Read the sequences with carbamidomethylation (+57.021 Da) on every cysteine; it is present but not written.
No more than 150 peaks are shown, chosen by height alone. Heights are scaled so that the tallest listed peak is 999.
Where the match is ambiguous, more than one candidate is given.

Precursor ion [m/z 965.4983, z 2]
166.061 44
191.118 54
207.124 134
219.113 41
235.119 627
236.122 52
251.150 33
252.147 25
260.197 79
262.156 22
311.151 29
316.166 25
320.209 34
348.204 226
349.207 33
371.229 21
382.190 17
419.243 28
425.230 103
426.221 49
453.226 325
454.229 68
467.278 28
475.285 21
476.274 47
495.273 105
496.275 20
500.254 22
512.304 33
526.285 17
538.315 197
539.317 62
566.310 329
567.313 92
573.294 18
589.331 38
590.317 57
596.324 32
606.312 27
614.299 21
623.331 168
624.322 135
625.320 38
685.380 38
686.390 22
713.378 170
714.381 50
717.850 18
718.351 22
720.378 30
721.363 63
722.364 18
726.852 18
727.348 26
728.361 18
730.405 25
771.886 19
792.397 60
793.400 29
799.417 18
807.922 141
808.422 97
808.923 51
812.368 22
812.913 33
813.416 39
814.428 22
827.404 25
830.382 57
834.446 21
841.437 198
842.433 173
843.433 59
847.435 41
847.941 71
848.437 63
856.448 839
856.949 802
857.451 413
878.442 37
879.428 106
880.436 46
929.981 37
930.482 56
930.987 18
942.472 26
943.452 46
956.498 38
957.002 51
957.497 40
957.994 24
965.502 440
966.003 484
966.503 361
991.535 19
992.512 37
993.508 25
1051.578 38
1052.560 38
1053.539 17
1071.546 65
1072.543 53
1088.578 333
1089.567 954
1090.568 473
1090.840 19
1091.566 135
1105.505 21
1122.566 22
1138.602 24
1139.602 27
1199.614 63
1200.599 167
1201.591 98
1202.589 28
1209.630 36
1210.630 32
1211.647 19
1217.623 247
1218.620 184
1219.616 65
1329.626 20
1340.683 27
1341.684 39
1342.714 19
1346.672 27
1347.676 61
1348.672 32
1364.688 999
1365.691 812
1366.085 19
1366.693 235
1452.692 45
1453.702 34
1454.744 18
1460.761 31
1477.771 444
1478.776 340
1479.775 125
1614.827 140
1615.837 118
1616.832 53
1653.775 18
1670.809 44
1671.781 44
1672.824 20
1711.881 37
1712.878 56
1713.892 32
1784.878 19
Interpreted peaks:
260.197	y2 +IK
476.274	y4 +SQ[+0.9840]
590.317	y5 +N
721.363	y6 +M
792.397	y7 +A
879.428	y8 +S
992.512	y9 +L
1089.567	y10 +P
1217.623	y11 +Q
1364.688	y12 +F
1477.771	y13 +I
1614.827	y14 +H
807.922	y14 2+
1711.881	y15 +P
856.448	y15 2+
929.981	y16 2+ +F
219.113	b2 +AF
316.166	b3 +P
453.226	b4 +H
566.310	b5 +I
713.378	b6 +F
841.437	b7 +Q
1051.578	b9 +PL
526.285	b9 2+
1138.602	b10 +S
1209.630	b11 +A
1340.683	b12 +M
1454.744	b13 +N
1670.809	b15 +SQ[+0.9840]
371.229	y3-H2O
573.294	y5-NH3
1071.546	y10-H2O
1199.614	y11-H2O
1200.599	y11-NH3
1346.672	y12-H2O
1347.676	y12-NH3
1460.761	y13-NH3
799.417	y14-NH3 2+
847.435	y15-H2O 2+
847.941	y15-NH3 2+
596.324	b11-H2O 2+
1653.775	b15-NH3
191.118	a2
425.230	a4
538.315	a5
685.380	a6
956.498	precursor-H2O 2+
965.502	precursor 2+
207.124	PH-CO internal
235.119	PH internal
251.150	HI internal
348.204	PHI internal
382.190	FPH internal
495.273	FPHI internal
500.254	PLSAM internal
614.299	PLSAMN internal
623.331	PHIFQ internal
236.122	PH internal isotope
349.207	PHI internal isotope
454.229	b4 isotope
496.275	FPHI internal isotope
539.317	a5 isotope
567.313	b5 isotope
714.381	b6 isotope
722.364	y6 isotope
793.400	y7 isotope
808.422	y14 2+ isotope
808.923	y14 2+ 2nd isotope
848.437	y15-NH3 2+ isotope
856.949	y15 2+ isotope
857.451	y15 2+ 2nd isotope
880.436	y8 isotope
930.482	y16 2+ isotope
930.987	y16 2+ 2nd isotope
957.002	precursor-H2O 2+ isotope
957.497	precursor-H2O 2+ 2nd isotope
957.994	precursor-H2O 2+ 3rd isotope
966.003	precursor 2+ isotope
966.503	precursor 2+ 2nd isotope
993.508	y9 isotope
1072.543	y10-H2O isotope
1090.568	y10 isotope
1091.566	y10 2nd isotope
1139.602	b10 isotope
1210.630	b11 isotope
1218.620	y11 isotope
1219.616	y11 2nd isotope
1341.684	b12 isotope
1348.672	y12-NH3 isotope
1365.691	y12 isotope
1366.693	y12 2nd isotope
1478.776	y13 isotope
1479.775	y13 2nd isotope
1615.837	y14 isotope
1616.832	y14 2nd isotope
1712.878	y15 isotope
1713.892	y15 2nd isotope
Putative peptide: AFPHIFQPLSAMNSQ[+0.9840]IK
Estimated confidence: 70%
Not ruled out: AFPHIFQPLSAMN[+0.9840]SQIK (confidence 25%)
The peaks do not settle the modification site.
Taxon: Ferrimicrobium acidiphilum | Measured neutral mass: 1928.982 Da

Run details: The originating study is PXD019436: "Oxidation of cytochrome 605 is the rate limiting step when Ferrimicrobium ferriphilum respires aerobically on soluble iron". The sample was prepared from Ferrimicrobium acidiphilum DSM 19497. Sample details: strain: DSM 19497; material: cells. Proteins were subjected to digestion with trypsin. Instrument: Orbitrap Fusion, HCD.